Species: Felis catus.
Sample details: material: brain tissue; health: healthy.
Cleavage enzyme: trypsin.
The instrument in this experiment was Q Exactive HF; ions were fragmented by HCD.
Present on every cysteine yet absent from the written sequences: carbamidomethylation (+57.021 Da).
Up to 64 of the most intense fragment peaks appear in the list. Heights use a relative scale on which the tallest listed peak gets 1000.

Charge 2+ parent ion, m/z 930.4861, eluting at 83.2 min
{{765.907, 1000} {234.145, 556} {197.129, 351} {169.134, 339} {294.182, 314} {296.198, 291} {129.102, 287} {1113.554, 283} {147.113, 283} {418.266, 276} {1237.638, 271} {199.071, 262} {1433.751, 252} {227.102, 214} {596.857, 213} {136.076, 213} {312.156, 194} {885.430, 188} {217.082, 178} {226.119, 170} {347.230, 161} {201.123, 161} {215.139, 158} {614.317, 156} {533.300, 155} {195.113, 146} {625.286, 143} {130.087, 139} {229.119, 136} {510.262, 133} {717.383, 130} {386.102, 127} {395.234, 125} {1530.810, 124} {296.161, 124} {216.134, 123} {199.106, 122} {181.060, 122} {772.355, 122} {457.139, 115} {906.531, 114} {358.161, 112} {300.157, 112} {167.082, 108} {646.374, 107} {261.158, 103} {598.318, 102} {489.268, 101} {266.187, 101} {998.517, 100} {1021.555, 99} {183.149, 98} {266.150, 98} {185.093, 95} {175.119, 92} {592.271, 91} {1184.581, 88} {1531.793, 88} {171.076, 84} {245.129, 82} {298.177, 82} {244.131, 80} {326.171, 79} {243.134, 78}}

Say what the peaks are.
147.113 [y1], 234.145 [y2], 347.230 [y3], 418.266 [y4], 646.374 [y6], 906.531 [y8], 1021.555 [y9], 1237.638 [y11], 1433.751 [y13], 717.383 [y13^2+], 1530.810 [y14], 765.907 [y14^2+], 217.082 [b2], 129.102 [y1-H2O], 130.087 [y1-NH3], 216.134 [y2-H2O], 199.071 [b2-H2O], 312.156 [b3-H2O], 294.182 [internal PPV], 298.177 [internal SLP], 300.157 [internal LDA], 489.268 [internal DFLL], 625.286 [internal PPVTDD]

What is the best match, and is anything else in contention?
ESLPPVTDDFLLDALSK (almost certain, 99%)

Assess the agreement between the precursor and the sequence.
The m/z calculates to 930.4855, so the error is +0.7 ppm.

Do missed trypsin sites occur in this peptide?
It has none.